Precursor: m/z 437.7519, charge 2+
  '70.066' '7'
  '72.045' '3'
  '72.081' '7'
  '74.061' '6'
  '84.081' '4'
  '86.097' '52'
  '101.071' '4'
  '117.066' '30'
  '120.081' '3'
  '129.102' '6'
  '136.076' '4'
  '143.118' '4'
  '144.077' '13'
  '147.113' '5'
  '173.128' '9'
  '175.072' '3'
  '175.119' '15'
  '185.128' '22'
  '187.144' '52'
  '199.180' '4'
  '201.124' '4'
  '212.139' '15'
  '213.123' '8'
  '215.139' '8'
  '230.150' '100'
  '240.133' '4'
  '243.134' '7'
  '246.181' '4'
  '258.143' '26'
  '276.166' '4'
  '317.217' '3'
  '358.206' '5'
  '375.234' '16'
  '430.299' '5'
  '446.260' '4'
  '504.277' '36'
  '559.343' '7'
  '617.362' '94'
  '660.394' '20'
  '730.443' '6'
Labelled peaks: 175.12 y1, 276.17 y2, 617.36 y5, 258.14 b2, 240.13 b2-H2O, 230.15 a2, 187.14 int. IT-CO, 215.14 int. IT, 243.13 int. EI, 72.08 immonium V, 74.06 immonium T, 84.08 immonium K-NH3, 86.10 immonium L/I
Peptide call: EKVEITR
Posterior probability: 45%
Observed mass: 873.489 Da

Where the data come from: The sample under study is from Verticillium dahliae JR2. Recorded for this sample: strain: JR2; material: mycelium; medium: simulated xylem medium; time: 2 days; extract: GFP pull-down eluate. The digest was prepared with trypsin. Instrument of acquisition: Q Exactive HF. Fragment peaks have been charge-reduced to 1+ wherever their charge could be determined.